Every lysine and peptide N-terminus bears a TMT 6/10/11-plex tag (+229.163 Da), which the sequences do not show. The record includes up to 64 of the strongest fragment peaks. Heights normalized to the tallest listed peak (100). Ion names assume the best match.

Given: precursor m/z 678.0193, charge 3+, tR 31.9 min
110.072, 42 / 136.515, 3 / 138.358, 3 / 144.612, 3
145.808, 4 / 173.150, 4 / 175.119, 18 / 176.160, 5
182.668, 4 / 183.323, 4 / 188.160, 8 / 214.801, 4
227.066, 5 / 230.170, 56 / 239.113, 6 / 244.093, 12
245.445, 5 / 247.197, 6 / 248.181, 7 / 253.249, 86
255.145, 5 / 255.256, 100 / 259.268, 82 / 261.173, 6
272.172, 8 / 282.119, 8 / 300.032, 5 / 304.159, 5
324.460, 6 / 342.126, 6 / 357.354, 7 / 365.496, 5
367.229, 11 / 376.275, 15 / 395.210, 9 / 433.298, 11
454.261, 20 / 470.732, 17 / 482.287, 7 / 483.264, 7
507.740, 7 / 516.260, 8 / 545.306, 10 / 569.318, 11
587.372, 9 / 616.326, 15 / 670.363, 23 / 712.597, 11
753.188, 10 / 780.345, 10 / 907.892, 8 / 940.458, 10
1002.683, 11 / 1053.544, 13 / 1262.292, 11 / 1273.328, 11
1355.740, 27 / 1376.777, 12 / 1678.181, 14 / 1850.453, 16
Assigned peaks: 175.119 is y_1 +R, 482.287 is y_4 +GHL, 569.318 is y_5 +S, 670.363 is y_6 +T, 367.229 is b_1 +H, 454.261 is b_2 +S, 940.458 is b_6, 470.732 is b_6++, 1053.544 is b_7 +L, 395.210 is y_7-H2O++, 282.119 is int SGH, 110.072 is immonium H, 230.170 is cleaved tag
Best hit: HSLEEDLATHTSGHLR
ID confidence: very strong
Alternatives: none in contention
Molecular formula: C83[13C]4H139N26[15N]O29
Calculated monoisotopic mass: 2031.0337 Da
Precursor error: +1.2 ppm
Share of listed intensity explained: 28%
Bond coverage: 8 of 15

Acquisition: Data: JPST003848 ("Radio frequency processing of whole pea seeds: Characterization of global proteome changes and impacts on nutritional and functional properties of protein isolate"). The sample is from Lathyrus oleraceus subsp. oleraceus. Experimental condition: material: seed protein isolate. The peptides result from digestion with trypsin. Acquisition was done on Q Exactive.